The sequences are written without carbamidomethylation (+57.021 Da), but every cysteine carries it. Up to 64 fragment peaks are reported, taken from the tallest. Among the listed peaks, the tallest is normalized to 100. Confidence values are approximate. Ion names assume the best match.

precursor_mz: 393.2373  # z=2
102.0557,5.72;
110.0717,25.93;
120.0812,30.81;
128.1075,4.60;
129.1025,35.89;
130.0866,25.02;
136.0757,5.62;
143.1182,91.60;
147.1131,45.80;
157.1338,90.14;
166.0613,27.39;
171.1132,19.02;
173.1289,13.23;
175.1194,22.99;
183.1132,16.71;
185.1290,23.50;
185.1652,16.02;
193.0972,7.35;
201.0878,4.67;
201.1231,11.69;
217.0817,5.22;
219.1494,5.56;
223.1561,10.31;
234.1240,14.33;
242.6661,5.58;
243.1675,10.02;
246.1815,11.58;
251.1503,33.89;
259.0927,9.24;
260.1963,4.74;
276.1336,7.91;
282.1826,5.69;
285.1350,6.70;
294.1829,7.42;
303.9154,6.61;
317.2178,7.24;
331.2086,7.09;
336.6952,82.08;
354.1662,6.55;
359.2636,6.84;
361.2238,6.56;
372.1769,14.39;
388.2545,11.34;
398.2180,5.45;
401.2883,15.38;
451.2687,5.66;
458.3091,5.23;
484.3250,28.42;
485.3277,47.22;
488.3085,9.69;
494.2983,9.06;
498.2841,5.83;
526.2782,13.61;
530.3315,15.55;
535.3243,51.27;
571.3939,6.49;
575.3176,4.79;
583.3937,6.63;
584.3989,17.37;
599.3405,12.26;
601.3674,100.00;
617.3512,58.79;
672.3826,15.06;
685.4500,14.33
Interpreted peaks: y1 +K at 147.1131, y2 +L at 260.1963, y3 +G at 317.2178, y4 +A at 388.2545, y5 +F at 535.3243, y6 +H at 672.3826, y6 2+ at 336.6952, b2 +IH at 251.1503, b3 +F at 398.2180, b5 +AG at 526.2782, y1-H2O at 129.1025, y1-NH3 at 130.0866, y2-NH3 at 243.1675, a2 at 223.1561, a5 at 498.2841, int FAG at 276.1336, Imm-H at 110.0717, Imm-F at 120.0812
Best candidate: IHFAGLK
Est. probability: 99%
Next best: -
Modified residues: none | Calculated mass: 784.4596 Da | Mass error: +0.6 ppm | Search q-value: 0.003 | Organism: Mus musculus | Precursor neutral mass: 784.460 Da | Specificity: one end was not made by the enzyme

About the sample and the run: The sample derives from Mus musculus. Proximal and distal colonic epithelium of healthy wild-type mice were compared using a combined metabolomics, lipidomics and proteomics workflow. Each colon region was sampled from four mice in three biopsies each. The proteomics data are label-free. Sample details: genotype: wild type; health: healthy. Protease for the digest: trypsin. Spectra from Q Exactive HF-X, fragmentation method HCD.